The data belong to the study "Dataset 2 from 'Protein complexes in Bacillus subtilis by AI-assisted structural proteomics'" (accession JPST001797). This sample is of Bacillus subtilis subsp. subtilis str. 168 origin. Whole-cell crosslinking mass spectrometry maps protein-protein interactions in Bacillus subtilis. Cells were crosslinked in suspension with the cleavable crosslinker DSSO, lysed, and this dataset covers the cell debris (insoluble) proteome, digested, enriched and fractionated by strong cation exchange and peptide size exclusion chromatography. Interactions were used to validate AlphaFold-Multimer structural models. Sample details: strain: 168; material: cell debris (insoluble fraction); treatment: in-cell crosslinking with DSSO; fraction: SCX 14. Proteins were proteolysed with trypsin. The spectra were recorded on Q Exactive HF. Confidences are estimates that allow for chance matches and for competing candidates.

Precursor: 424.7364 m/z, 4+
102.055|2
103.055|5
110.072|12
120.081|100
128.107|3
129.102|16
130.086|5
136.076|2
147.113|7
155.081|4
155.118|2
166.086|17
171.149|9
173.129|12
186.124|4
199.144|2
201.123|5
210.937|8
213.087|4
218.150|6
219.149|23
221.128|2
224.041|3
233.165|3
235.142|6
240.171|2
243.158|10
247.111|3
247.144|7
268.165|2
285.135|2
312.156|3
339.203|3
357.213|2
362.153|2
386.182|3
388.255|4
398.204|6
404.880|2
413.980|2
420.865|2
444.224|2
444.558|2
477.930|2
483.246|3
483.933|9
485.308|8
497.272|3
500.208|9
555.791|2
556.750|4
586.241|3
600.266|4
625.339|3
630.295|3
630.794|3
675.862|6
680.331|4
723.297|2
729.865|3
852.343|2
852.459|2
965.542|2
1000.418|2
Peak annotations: 102.055 immonium E | 110.072 immonium H | 120.081 immonium F | 129.102 y1-H2O | 130.086 y1-NH3 | 147.113 y1 | 155.081 int PG | 171.149 int VV-CO | 199.144 int VV | 201.123 y2-NH3 | 218.150 y2 | 219.149 a2 | 243.158 y5 2+ | 247.144 b2 | 268.165 int PGI | 285.135 int FH | 339.203 int PGIA | 386.182 int TFH | 388.255 y4 | 483.933 y13 3+ | 485.308 y5 | 555.791 b9 2+ | 625.339 y11 2+ | 675.862 y12 2+ | 852.459 y8 | 965.542 y9
Sequence: FVVTFHLHETPGIAK
Posterior probability: 99%
Molecular formula: C81H122N20O20
Monoisotopic mass: 1694.9144 Da
Intensity explained: 64%
Backbone bonds with an ion: 10 of 14
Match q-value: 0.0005
From protein: Putative metal ion transporter YfjQ (yfjQ, O31543)
Position in protein: 100-114
Neutral mass: 1694.916 Da
Order taken from the database: F1-V2, F5-H6, H8-E9, G12-I13